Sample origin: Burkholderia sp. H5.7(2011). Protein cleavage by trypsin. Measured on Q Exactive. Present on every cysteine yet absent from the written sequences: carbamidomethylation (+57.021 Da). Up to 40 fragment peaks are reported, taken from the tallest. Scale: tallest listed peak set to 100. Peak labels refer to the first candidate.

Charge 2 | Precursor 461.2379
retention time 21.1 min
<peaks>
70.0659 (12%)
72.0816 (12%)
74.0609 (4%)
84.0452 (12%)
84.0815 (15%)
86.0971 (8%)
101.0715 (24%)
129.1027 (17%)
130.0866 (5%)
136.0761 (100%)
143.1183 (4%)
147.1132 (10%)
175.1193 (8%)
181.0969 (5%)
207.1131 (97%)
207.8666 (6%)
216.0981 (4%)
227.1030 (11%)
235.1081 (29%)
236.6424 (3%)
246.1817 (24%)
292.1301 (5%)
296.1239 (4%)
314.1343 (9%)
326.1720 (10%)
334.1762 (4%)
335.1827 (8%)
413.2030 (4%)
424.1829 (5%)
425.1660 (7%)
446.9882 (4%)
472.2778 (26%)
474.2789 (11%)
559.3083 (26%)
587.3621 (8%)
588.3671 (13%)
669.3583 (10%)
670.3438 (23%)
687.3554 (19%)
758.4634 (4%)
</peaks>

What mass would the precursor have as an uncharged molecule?
With 1.00728 as the proton mass, (m/z − 1.00728) × 2 = 920.461 Da.

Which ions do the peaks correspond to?
immonium P	70.0659
immonium V	72.0816
immonium E-18	84.0452
immonium K-17	84.0815
immonium Q	101.0715
y1-18	129.1027
y1-17	130.0866
immonium Y	136.0761
y1	147.1132
a2	207.1131
int. QS	216.0981
int. PE	227.1030
b2	235.1081
y4(2+)	236.6424
y2	246.1817
int. YQ	292.1301
int. SPE-18	296.1239
int. SPE	314.1343
int. PEV	326.1720
y6-18(2+)	335.1827
int. SPEV	413.2030
y4	472.2778
y5	559.3083
y6-18	669.3583
y6-17	670.3438

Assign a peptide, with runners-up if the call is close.
- AYQSPEVK	0.99